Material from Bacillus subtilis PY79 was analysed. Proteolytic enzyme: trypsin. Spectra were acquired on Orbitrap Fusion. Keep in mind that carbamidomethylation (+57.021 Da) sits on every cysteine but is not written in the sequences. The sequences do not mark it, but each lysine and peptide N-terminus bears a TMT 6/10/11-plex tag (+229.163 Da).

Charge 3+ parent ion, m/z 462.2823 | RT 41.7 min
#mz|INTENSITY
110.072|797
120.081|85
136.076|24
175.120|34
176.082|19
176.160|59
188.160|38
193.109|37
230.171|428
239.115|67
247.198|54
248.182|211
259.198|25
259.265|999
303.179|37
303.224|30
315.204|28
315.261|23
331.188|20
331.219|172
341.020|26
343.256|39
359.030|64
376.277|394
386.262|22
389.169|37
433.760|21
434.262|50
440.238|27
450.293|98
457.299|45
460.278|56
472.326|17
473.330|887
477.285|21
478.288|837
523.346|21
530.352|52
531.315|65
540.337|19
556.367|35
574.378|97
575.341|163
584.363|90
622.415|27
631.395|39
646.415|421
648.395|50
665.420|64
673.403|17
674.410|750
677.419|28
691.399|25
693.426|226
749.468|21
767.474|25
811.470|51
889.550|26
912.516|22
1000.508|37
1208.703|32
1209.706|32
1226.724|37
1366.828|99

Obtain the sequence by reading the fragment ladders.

A precursor at m/z 462.2823 with charge 3+ means a neutral mass of 1383.825 Da.

y series, reading in from the C-terminus, initial value water plus a proton (19.018):
y1 376.277: +357.259 = K(+229.16)
y2 473.330: +97.053 = P
y3 574.378: +101.048 = T
Step from the final y ion to the whole peptide (MH+): 810.45 = an unassigned stretch

b ions read from the N-terminal end; the starting point is a proton (1.007):
b1 331.219: +330.212 = T with the terminal +229.16
b2 478.288: +147.069 = F
b3 575.341: +97.053 = P
b4 674.410: +99.069 = V
b5 811.470: +137.060 = H
b6 912.516: +101.046 = T
The whole peptide (MH+ - H2O) lies 454.31 above the last b ion, matching maybe K(+229.16) + P; order not shown

matched_peptide = TFPVHTPK; calculated_mass = 1383.828 Da.

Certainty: 99%
Fragment assignments: [(473.330, "y2"), (478.288, "b2"), (110.072, "immonium H"), (674.410, "b4"), (230.171, "tag ion"), (646.415, "a4"), (376.277, "y1"), (693.426, "y4-H2O"), (331.219, "b1"), (575.341, "b3"), (450.293, "a2"), (574.378, "y3"), (120.081, "immonium F"), (239.115, "int HT"), (460.278, "b2-H2O"), (811.470, "b5"), (556.367, "y3-H2O"), (303.224, "a1"), (889.550, "y6-H2O"), (912.516, "b6")]